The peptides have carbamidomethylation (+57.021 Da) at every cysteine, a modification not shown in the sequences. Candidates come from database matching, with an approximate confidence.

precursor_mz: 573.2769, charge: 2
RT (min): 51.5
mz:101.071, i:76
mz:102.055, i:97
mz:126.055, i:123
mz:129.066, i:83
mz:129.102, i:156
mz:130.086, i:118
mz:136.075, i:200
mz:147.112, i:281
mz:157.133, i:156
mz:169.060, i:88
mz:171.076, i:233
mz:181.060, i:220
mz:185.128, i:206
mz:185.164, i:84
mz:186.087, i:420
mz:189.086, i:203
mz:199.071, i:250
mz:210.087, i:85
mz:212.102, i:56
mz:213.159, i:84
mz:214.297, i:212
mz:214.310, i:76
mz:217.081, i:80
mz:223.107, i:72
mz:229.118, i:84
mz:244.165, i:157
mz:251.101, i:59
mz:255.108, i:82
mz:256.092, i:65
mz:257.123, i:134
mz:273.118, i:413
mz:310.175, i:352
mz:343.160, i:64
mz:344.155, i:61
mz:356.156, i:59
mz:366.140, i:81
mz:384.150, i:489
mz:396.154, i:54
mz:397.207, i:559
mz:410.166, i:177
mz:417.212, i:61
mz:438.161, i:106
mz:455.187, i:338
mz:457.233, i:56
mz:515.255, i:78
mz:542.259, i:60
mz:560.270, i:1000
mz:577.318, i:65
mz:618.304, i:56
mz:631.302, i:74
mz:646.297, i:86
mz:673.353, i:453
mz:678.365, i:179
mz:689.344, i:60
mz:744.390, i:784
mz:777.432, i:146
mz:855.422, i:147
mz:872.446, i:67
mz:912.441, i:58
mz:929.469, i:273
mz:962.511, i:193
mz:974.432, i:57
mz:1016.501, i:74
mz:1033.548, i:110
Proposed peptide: ESGQAIYSYK
Confidence in the match: 99%
Also possible: none in contention
Mods: none; Theoretical neutral mass: 1144.5401 Da; Intensity explained: 70%; Cleavages seen: 9 of 9; Precursor neutral mass: 1144.539 Da
Assigned peaks: y4 = 560.270 | y6 = 744.390 | y3 = 397.207 | b4-H2O = 384.150 | y5 = 673.353 | GQ internal = 186.087 | SGQ internal = 273.118 | y2 = 310.175 | b5-H2O = 455.187 | y1 = 147.112 | y8 = 929.469 | b2-H2O = 199.071 | AI internal = 185.128 | a2 = 189.086 | imm. Y = 136.075 | y1-H2O = 129.102 | AI-CO internal = 157.133 | y7-NH3 = 855.422 | GQA internal = 257.123 | y1-NH3 = 130.086 | a1 = 102.055 | SGQ-H2O internal = 255.108 | b2 = 217.081 | imm. Q = 101.071 | y9 = 1016.501 | YS-CO internal = 223.107 | y7 = 872.446 | b3-H2O = 256.092 | SGQA internal = 344.155 | y4-H2O = 542.259 | YS internal = 251.101 | y8-NH3 = 912.441

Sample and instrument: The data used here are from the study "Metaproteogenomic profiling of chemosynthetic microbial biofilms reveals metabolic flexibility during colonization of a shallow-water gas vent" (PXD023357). The sample: organism: microbial mat metagenome (Epsilon- and Gammaproteobacteria); material: filamentous microbial biofilm; setting: shallow-water marine gas vent, about 3 m depth; extract: total protein, Laemmli buffer and urea, in-gel trypsin digest; method: label-free nanoLC-MS/MS, C18, Q Exactive HF, data-dependent acquisition. Protein digestion was performed with trypsin.